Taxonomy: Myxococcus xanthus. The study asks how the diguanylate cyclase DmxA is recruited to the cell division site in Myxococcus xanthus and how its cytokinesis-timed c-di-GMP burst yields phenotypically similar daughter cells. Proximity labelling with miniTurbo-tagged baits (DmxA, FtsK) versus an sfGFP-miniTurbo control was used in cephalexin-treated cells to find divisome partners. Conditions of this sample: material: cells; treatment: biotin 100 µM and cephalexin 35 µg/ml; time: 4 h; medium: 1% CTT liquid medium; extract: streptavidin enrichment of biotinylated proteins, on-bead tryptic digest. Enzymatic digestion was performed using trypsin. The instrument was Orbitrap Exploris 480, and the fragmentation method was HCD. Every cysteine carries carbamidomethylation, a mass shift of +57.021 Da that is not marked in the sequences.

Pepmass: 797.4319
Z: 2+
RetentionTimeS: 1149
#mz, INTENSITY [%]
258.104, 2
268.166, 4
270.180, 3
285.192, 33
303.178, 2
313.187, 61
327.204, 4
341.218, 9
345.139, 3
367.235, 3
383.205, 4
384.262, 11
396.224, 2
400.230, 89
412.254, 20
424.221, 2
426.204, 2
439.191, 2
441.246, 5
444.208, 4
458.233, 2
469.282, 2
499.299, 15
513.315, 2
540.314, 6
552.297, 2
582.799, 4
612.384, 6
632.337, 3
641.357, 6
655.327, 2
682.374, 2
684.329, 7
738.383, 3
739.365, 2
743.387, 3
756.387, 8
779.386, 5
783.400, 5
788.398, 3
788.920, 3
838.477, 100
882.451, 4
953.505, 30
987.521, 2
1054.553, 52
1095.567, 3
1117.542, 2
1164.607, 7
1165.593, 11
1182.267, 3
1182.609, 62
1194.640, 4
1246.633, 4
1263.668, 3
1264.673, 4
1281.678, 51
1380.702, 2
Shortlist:
  AAAVVQTDPELVPQR, 99%
Monoisotopic mass: 1592.8522 Da
Error: -1.9 ppm
Matched intensity: 90%
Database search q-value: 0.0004
From protein: Uncharacterized protein (MXAN_0745, Q1DEB2)
Organism: Myxococcus xanthus
Order not fixed by the main ion series: A1-V4, P9-E10, Q14-R15
Annotated peaks:
y7: 838.477
y3: 400.230
y10: 1182.609
b4: 313.187
y9: 1054.553
y11: 1281.678
a4: 285.192
y8: 953.505
b5: 412.254
y4: 499.299
y10-NH3: 1165.593
a5: 384.262
int. AAVV: 341.218
b8: 756.387
y10-H2O: 1164.607
y5: 612.384
b6: 540.314
b7: 641.357
int. VVQ: 327.204
int. VQTD: 444.208
y3-NH3: 383.205
b12: 1194.640
y10-H2O^2: 582.799
y11-H2O 13C: 1264.673
y11-H2O: 1263.668
b11: 1095.567
y11-H2O^2: 632.337
int. AVV: 270.180
p-NH3^2: 788.920
int. QTD: 345.139
b8-H2O: 738.383
b8-NH3: 739.365
y2: 303.178